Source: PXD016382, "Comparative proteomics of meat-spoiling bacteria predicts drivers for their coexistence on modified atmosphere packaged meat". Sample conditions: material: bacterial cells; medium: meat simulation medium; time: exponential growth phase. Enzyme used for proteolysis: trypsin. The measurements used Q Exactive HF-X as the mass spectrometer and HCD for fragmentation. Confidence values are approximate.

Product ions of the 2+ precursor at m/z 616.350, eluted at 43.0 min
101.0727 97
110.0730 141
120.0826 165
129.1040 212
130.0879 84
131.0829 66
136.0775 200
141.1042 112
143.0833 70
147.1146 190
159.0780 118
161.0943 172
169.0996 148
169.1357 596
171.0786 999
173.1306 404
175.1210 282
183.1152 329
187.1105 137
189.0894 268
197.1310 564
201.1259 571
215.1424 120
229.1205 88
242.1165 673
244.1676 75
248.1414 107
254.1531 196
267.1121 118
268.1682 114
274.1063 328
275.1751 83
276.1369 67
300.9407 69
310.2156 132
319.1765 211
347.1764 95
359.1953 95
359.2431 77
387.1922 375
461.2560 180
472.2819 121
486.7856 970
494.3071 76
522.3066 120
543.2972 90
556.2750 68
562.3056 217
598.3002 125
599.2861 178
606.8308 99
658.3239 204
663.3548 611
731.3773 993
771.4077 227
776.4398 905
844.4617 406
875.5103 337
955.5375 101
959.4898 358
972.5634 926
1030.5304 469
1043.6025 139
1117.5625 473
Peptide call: TSAPVITTWQK - 90%
Molecular formula: C56H90N14O17 | Calculated monoisotopic mass: 1230.6608 Da | Intensity explained: 53% | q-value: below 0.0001 | Protein: DNA topoisomerase 4 subunit B (parE, A0AB35FWK8) | Stretches of unproven order: T1-S2
Fragment ions: y1 at 147.11, y2 at 275.18, y3 at 461.26, y4 at 562.31, y5 at 663.35, y6 at 776.44, y7 at 875.51, y8 at 972.56, y8(2+) at 486.79, y9 at 1043.60, y9(2+) at 522.31, b2 at 189.09, y1-18 at 129.10, y1-17 at 130.09, y8-17 at 955.54, b2-18 at 171.08, b3-18 at 242.12, a2 at 161.09, internal-SA-28 at 131.08, internal-AP-28 at 141.10, internal-SA at 159.08, internal-AP at 169.10, internal-PV-28 at 169.14, internal-PV at 197.13, internal-IT at 215.14, internal-APV at 268.17, internal-PVI at 310.22, imm Q at 101.07